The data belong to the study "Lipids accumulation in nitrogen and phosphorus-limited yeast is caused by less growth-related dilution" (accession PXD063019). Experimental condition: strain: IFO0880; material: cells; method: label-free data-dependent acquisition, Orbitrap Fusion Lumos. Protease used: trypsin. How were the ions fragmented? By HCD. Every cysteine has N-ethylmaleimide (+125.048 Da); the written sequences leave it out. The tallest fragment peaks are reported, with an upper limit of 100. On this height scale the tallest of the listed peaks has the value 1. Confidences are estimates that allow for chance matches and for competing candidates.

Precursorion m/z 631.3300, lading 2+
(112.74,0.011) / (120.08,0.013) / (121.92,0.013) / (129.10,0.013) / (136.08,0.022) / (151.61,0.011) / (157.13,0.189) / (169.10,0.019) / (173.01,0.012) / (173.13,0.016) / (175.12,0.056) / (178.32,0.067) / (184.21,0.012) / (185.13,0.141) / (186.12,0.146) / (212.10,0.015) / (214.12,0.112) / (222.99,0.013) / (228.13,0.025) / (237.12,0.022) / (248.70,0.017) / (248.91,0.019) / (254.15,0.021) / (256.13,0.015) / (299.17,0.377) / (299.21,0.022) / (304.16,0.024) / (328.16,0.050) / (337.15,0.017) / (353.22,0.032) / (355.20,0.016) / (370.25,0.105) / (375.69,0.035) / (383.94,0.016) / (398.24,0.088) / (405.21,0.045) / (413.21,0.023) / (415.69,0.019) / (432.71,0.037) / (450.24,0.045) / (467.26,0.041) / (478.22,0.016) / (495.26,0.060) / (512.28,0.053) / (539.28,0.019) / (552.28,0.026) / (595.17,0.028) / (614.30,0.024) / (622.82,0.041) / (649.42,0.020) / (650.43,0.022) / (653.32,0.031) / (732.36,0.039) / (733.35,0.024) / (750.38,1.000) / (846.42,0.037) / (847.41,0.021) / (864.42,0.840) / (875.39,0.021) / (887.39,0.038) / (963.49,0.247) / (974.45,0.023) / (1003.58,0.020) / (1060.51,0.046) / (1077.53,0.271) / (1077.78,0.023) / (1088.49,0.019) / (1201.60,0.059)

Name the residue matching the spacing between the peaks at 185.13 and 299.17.
Delta = 114.04; match: asparagine (N) (residue mass 114.04).

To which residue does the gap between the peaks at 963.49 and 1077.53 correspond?
The spacing comes out at 114.04. That corresponds to asparagine (N), residue mass 114.04.

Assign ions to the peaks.
175.12: y1 +R
304.16: y2 +E
405.21: y3 +T
552.28: y4 +F
653.32: y5 +T
750.38: y6 +P
375.69: y6++
864.42: y7 +N
432.71: y7++
963.49: y8 +V
1077.53: y9 +N
539.28: y9++
185.13: b2 +AL
299.17: b3 +N
398.24: b4 +V
512.28: b5 +N
732.36: y6-H2O
733.35: y6-NH3
1060.51: y9-NH3
495.26: b5-NH3
157.13: a2
370.25: a4
622.82: precursor-NH3++
186.12: internal NV-CO
212.10: internal NP
214.12: internal NV
228.13: internal LN
328.16: internal NVN
120.08: imm F

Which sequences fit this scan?
#1 ALNVNPTFTER | 0.99

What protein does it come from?
TauD/TfdA-like domain-containing protein (Rt10032_c21g6504, A0A511KQ42, Rhodotorula toruloides), residues 302 to 312; number of other genes with the same peptide: 2.

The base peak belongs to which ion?
The peak at m/z 750.38 belongs to y6, i.e. the last 6 residues (PTFTER), charge 1+.

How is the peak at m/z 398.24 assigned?
The ion at m/z 398.24 is b4, corresponding to the first 4 residues (ALNV), charge 1+.